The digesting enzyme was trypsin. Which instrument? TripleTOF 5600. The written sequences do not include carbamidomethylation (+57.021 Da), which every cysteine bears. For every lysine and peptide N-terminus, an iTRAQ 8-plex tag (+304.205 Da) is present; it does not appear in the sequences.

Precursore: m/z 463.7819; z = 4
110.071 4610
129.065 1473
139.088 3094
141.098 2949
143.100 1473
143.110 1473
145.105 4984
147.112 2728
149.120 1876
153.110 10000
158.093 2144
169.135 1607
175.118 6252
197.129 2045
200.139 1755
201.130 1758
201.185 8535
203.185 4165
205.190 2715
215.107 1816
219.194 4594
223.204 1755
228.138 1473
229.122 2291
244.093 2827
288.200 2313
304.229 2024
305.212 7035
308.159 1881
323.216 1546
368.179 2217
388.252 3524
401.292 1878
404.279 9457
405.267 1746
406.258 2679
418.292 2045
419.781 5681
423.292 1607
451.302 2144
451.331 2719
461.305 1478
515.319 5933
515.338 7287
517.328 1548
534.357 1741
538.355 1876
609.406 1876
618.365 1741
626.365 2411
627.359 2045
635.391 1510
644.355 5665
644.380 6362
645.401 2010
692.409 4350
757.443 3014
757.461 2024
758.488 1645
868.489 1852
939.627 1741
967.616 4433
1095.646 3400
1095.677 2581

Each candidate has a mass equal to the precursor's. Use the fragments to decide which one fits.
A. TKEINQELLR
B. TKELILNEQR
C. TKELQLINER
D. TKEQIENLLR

Answer: D
Matched fragment ions of the b and y series: 6 for A, 4 for B, 5 for C and 10 for D.

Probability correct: 0.99
Interpreted peaks: [(515.338, "y4"), (644.380, "y5"), (175.118, "y1"), (419.781, "b2^2+"), (967.616, "b3"), (406.258, "b1"), (1095.677, "b4"), (626.365, "y5-18"), (288.200, "y2"), (158.093, "y1-17"), (627.359, "y5-17"), (757.461, "y6"), (401.292, "y3"), (868.489, "y7-17"), (939.627, "a3")]